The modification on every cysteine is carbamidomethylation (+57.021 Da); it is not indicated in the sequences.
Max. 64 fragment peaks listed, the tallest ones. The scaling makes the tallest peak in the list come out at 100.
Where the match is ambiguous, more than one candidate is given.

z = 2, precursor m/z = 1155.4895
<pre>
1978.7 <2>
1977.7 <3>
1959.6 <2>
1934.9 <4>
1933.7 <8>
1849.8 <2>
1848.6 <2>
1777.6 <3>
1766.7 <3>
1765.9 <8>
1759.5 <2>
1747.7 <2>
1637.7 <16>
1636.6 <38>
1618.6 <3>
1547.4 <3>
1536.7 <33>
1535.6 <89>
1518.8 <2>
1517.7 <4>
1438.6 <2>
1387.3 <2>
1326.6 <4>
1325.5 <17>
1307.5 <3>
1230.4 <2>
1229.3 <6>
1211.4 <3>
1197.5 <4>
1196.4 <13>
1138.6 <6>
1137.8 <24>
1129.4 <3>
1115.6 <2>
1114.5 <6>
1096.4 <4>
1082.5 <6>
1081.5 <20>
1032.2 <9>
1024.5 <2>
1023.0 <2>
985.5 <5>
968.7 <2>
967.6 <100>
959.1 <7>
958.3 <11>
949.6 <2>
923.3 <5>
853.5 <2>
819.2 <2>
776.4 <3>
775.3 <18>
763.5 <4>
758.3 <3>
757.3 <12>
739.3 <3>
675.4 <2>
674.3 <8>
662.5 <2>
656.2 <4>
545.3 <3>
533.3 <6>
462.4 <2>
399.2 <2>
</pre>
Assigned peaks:
462.4	y4
533.3	y5
662.5	y6
763.5	y7
923.3	y8
1024.5	y9
1081.5	y10
1196.4	y11
1325.5	y12
1438.6	y13
1535.6	y14
1636.6	y15
1765.9	y16
1933.7	y18
967.6	y18++
1032.2	y19++
545.3	b5
674.3	b6
775.3	b7
985.5	b9
1114.5	b10
1547.4	b14
1777.6	b16
1848.6	b17
1977.7	b18
1307.5	y12-H2O
1517.7	y14-H2O
1618.6	y15-H2O
1747.7	y16-H2O
958.3	y18-H2O++
1023.0	y19-H2O++
656.2	b6-H2O
757.3	b7-H2O
1096.4	b10-H2O
1211.4	b11-H2O
1759.5	b16-H2O
1959.6	b18-H2O
675.4	b6 M+1
758.3	b7-H2O M+1
776.4	b7 M+1
1082.5	y10 M+1
1115.6	b10 M+1
1197.5	y11 M+1
1326.6	y12 M+1
1518.8	y14-H2O M+1
1536.7	y14 M+1
1637.7	y15 M+1
1766.7	y16 M+1
1849.8	b17 M+1
1934.9	y18 M+1
1978.7	b18 M+1
Candidate: CSEPAETPIEDGTCTEAEVSK (confident, 99%)
Mods: only the fixed ones | Precursor error: -1.3 ppm | Bonds covered: 16 of 20 | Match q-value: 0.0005 | Taxon: Saccharomyces cerevisiae | Observed mass: 2308.964 Da | Residues whose order the peaks leave open: C1-S2, P4-A5, V19-K21

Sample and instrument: Sample source (organism): Saccharomyces cerevisiae. Experimental condition: material: daughter cells; treatment: alpha-factor synchronization; time: one cell cycle after G1 release; fraction: fraction 1. Enzyme used for proteolysis: trypsin. Spectra from LTQ Orbitrap. Fragment m/z values are accurate only to about 0.5.